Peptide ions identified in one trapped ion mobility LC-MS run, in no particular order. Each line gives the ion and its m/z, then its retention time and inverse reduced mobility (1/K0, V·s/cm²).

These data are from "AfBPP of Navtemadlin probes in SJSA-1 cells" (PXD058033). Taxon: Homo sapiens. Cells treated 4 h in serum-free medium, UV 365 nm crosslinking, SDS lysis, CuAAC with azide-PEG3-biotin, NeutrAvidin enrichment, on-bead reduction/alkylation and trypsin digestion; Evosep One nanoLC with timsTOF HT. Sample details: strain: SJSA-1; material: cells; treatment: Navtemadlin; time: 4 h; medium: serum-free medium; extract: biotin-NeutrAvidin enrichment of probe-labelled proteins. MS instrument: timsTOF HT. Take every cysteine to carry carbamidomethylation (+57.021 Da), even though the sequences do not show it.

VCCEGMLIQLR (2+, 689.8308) RT 13.9 min; 1/K0 = 1.017
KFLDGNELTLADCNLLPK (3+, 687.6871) RT 17.5 min; 1/K0 = 0.898
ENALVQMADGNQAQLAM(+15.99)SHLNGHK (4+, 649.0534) RT 11.7 min; 1/K0 = 0.903
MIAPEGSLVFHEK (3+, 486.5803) RT 10.2 min; 1/K0 = 0.861
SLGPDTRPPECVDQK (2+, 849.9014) RT 6.5 min; 1/K0 = 1.071
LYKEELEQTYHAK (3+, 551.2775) RT 6.7 min; 1/K0 = 0.900
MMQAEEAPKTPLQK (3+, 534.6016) RT 7.3 min; 1/K0 = 0.927
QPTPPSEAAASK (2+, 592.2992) RT 3.7 min; 1/K0 = 0.909
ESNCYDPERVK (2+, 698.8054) RT 4.3 min; 1/K0 = 0.987
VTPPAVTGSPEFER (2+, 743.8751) RT 9.6 min; 1/K0 = 1.055
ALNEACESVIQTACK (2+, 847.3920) RT 9.2 min; 1/K0 = 1.102
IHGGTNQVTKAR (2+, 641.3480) RT 2.5 min; 1/K0 = 0.964
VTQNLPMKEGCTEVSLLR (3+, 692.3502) RT 12.2 min; 1/K0 = 0.913
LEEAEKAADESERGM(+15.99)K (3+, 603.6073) RT 3.6 min; 1/K0 = 0.897
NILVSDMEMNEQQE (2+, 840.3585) RT 14.3 min; 1/K0 = 1.103
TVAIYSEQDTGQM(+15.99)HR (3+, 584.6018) RT 5.7 min; 1/K0 = 0.880
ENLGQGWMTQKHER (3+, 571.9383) RT 7.4 min; 1/K0 = 0.859
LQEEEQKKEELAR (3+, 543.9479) RT 3.5 min; 1/K0 = 0.862
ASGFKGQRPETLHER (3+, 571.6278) RT 4.0 min; 1/K0 = 0.896
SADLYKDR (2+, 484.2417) RT 3.5 min; 1/K0 = 0.866
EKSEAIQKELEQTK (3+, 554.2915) RT 5.8 min; 1/K0 = 0.918
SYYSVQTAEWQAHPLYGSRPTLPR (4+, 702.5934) RT 13.7 min; 1/K0 = 0.990
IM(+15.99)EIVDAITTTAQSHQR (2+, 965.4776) RT 12.2 min; 1/K0 = 1.271
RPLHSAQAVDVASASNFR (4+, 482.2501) RT 8.0 min; 1/K0 = 0.891
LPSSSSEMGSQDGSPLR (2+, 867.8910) RT 8.0 min; 1/K0 = 1.117
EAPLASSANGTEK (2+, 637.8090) RT 4.1 min; 1/K0 = 0.951
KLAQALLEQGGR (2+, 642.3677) RT 8.4 min; 1/K0 = 0.997
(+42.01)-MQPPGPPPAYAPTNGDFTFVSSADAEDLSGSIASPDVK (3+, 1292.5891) RT 20.0 min; 1/K0 = 1.208
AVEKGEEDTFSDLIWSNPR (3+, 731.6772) RT 15.5 min; 1/K0 = 0.912
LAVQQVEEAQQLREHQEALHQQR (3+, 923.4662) RT 8.5 min; 1/K0 = 1.153
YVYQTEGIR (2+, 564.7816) RT 7.3 min; 1/K0 = 0.929
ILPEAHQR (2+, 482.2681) RT 3.8 min; 1/K0 = 0.885
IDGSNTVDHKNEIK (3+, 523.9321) RT 3.6 min; 1/K0 = 0.857
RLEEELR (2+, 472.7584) RT 5.0 min; 1/K0 = 0.898